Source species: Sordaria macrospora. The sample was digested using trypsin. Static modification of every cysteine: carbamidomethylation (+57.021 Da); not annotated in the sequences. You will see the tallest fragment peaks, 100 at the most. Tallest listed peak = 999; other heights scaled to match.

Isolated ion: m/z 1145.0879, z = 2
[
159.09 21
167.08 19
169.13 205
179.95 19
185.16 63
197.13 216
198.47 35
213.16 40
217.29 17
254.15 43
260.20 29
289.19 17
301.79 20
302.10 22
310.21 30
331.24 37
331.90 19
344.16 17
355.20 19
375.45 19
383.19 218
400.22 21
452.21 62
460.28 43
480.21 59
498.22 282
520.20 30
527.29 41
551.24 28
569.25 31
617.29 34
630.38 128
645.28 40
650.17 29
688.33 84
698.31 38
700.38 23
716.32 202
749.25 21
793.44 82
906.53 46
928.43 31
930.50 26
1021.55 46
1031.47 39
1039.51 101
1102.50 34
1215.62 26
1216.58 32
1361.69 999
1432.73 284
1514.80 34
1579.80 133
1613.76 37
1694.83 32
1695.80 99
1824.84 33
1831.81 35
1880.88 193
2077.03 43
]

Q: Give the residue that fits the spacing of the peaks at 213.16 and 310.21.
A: Observed 97.05, residue mass 97.05, matched to proline (P).

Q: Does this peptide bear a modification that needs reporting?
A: None.

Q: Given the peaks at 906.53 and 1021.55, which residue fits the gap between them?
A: The interval measures 115.02 and matches aspartate (D), residue mass 115.03.

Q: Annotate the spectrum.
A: 169.13 int(VP-CO) | 185.16 a2 | 197.13 int(VP) | 213.16 b2 | 254.15 int(PVG) | 260.20 y2 | 302.10 int(GED) | 310.21 b3 | 331.24 y3 | 383.19 int(PVGE) | 460.28 y4 | 498.22 int(PVGED) | 569.25 int(PNEDL) | 630.38 y6 | 645.28 int(PVGEDF) | 793.44 y7 | 906.53 y8 | 1021.55 y9 | 1361.69 y12 | 1432.73 y13 | 1579.80 y14 | 1694.83 y15 | 1880.88 y17 | 2077.03 y19

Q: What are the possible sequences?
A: LVPVGEDFAPNEDLYGLEALK
Assignment confidence: high

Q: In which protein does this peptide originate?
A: NADH-quinone oxidoreductase subunit D domain-containing protein (SMACR_05824, A0A8S8ZMT9), residues 54 to 74.

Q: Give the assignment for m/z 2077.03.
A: The peak at m/z 2077.03 is the ion y19, which here means the last 19 residues (PVGEDFAPNEDLYGLEALK), charge 1+.

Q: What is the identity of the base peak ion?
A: At m/z 1361.69 the ion is y12, which denotes the last 12 residues (PNEDLYGLEALK), charge 1+.

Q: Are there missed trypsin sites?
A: No.